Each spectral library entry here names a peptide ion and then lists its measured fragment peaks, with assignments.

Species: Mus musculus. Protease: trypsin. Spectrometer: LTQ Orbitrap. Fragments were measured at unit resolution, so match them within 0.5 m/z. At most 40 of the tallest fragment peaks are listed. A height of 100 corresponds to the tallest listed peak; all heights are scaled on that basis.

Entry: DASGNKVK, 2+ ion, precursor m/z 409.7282
128.96 (7)
130.13 (8) y1-NH3
147.09 (12) y1
158.94 (28) a2
186.94 (25) b2
225.16 (9)
226.17 (6)
246.22 (14) y2 or a3
282.19 (16)
295.22 (10)
308.01 (16)
312.42 (7)
313.91 (8)
315.02 (7)
316.88 (96) y6²⁺
343.41 (31)
344.41 (12)
352.45 (84) y7²⁺
365.05 (8)
374.30 (8) y3
390.44 (7)
391.21 (34)
392.16 (46)
393.10 (18)
399.50 (57)
400.79 (92) prec-H2O²⁺
401.51 (94)
504.45 (8)
545.37 (32) y5
546.44 (9) y5 M+1
573.14 (6) b6
590.50 (10)
591.56 (19)
614.59 (8)
632.54 (100) y6
633.59 (29) y6 M+1
654.43 (12) b7-H2O
672.51 (34) b7
673.48 (11) b7 M+1
690.34 (6)
Estimated probability: 0.98